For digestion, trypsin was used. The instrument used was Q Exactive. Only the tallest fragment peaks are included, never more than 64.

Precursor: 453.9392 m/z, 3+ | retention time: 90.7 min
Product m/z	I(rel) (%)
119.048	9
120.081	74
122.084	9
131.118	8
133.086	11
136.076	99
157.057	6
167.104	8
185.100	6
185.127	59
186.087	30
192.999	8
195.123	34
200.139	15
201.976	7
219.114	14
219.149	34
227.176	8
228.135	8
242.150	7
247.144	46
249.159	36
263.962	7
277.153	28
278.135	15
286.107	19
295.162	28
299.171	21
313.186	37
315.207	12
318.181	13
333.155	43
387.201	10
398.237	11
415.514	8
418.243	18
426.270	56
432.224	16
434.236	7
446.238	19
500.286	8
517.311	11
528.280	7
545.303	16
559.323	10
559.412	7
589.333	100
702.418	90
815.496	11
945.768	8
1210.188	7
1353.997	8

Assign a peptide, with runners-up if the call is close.
VFANILLYIQR(+10)
Match confidence: 99%

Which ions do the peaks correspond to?
185.13 [y1+] | 313.19 [y2+] | 426.27 [y3+] | 589.33 [y4+] | 702.42 [y5+] | 815.50 [y6+] | 247.14 [b2+] | 318.18 [b3+] | 432.22 [b4+] | 545.30 [b5+] | 528.28 [b5-NH3+] | 219.15 [a2+] | 517.31 [a5+] | 186.09 [int. AN] | 200.14 [int. NI-CO] | 219.11 [int. FA] | 227.18 [int. IL] | 228.14 [int. NI] | 242.15 [int. IQ] | 249.16 [int. LY-CO] | 277.15 [int. LY] | 299.17 [int. ANI] | 333.16 [int. FAN] | 446.24 [int. FANI] | 120.08 [immonium F] | 136.08 [immonium Y]

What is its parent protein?
Eukaryotic translation initiation factor 3 subunit L (EIF3L, Q9Y262), residues 335 to 345.